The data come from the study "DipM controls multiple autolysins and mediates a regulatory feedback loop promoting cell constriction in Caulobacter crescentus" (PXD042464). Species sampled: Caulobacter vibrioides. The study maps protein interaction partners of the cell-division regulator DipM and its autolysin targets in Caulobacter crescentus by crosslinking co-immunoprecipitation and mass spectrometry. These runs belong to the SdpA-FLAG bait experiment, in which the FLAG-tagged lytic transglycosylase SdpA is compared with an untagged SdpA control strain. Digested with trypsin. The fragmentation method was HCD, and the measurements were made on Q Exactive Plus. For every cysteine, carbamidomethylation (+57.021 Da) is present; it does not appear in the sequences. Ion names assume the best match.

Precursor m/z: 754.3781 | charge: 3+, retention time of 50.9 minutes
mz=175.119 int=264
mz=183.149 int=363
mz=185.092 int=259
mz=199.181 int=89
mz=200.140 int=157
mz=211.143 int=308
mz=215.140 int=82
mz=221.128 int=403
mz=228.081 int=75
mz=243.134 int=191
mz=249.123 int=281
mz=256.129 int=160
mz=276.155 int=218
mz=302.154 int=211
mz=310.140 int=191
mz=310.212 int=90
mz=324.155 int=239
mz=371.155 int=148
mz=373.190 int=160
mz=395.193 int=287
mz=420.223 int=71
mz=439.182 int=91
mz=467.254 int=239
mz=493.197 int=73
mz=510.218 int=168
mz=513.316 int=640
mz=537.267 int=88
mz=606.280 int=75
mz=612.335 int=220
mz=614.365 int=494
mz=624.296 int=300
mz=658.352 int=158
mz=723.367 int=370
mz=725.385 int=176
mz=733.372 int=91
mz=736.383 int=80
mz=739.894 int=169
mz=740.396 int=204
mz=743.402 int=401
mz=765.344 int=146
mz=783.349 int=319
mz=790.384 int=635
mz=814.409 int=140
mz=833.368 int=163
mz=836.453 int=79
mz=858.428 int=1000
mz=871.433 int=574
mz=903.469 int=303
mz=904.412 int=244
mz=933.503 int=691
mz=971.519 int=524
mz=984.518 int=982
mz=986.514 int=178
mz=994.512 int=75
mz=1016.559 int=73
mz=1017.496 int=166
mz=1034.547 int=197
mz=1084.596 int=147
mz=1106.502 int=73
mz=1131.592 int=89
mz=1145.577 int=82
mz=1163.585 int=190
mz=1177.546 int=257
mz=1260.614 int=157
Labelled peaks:
175.119: y1+
185.092: b2-H2O+
256.129: b3-H2O+
310.140: internal PPD
324.155: internal PPE
395.193: internal EAPP
439.182: internal PPDE
510.218: internal PPDEA
513.316: y4+
614.365: y5+
725.385: y6-H2O+
739.894: y13++
740.396: y13++ iso1
743.402: y6+
765.344: b8-H2O+
783.349: b8+
858.428: y7+
971.519: y8+
994.512: y18++
1084.596: y9+
1106.502: b11+
1177.546: b12+
Call: TTAPPDEAPPEALLDETPIQR
Probability: 0.99
Modifications: none
Calculated monoisotopic mass: 2260.1223 Da
From protein: Uncharacterized protein (CCNA_00427, A0A0H3C5D8)
Observed mass: 2260.112 Da